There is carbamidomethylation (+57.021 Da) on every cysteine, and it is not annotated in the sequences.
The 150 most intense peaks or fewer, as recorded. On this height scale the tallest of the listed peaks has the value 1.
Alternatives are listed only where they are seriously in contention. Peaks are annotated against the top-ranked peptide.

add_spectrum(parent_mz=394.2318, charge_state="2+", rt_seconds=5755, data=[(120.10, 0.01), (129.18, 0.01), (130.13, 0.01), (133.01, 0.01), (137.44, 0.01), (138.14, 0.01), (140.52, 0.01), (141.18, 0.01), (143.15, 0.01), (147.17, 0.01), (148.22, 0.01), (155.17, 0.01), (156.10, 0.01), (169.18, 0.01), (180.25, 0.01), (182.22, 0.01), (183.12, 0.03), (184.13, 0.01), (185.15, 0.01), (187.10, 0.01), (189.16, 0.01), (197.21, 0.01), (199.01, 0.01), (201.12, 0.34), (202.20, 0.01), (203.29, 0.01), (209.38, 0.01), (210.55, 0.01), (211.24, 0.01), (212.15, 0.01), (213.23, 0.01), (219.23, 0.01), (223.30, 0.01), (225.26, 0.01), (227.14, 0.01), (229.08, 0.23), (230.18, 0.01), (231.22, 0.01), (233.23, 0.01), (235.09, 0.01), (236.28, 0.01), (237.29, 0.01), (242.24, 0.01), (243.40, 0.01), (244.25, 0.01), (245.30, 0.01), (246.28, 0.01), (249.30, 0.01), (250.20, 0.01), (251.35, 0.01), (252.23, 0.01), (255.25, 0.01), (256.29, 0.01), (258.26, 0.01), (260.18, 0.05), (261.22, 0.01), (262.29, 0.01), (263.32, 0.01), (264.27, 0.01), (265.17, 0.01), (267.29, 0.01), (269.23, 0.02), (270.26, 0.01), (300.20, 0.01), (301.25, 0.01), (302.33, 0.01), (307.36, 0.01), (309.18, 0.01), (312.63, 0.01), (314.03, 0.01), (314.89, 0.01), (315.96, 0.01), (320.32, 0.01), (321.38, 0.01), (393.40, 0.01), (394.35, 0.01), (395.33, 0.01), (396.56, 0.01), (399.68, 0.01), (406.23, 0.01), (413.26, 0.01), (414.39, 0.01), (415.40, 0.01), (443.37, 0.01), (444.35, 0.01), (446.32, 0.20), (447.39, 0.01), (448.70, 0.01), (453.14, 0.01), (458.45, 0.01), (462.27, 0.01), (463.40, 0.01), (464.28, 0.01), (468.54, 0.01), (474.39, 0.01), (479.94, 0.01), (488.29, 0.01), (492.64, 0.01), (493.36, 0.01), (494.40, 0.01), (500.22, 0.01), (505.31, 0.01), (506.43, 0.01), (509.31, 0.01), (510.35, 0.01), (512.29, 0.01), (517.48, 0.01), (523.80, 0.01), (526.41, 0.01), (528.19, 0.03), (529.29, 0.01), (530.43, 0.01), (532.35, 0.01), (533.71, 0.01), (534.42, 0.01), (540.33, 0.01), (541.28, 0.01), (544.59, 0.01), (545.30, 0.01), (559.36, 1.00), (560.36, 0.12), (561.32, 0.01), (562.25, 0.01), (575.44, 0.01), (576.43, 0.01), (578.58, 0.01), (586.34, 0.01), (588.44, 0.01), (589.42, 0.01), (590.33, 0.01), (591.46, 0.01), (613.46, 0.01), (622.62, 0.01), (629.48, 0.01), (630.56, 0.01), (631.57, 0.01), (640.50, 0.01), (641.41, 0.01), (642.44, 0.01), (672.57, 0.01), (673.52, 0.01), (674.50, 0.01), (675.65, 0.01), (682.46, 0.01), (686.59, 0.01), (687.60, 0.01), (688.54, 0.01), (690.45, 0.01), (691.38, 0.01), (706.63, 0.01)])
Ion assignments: y2 +LK (260.18), y4 +AD (446.32), y5 +I (559.36), b2 +DI (229.08), b5 +IAD (528.19), a2 (201.12), y4 13C (447.39), b5 13C (529.29), y5 13C (560.36)
Proposed peptide: DIIADLK
Conf.: 0.45
Other possibilities: DLIADLK - 0.45
Observed mass: 786.449 Da

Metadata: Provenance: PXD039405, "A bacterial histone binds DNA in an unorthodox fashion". The sample: organism: Bdellovibrio bacteriovorus; material: cells; extract: sucrose gradient top fraction (soluble cytosolic proteins); method: LTQ Orbitrap Velos, CID, 120 min stepped gradient. Proteolysis was carried out with trypsin. Fragmentation technique: CID. The fragment scans are low resolution (about ±0.5 m/z).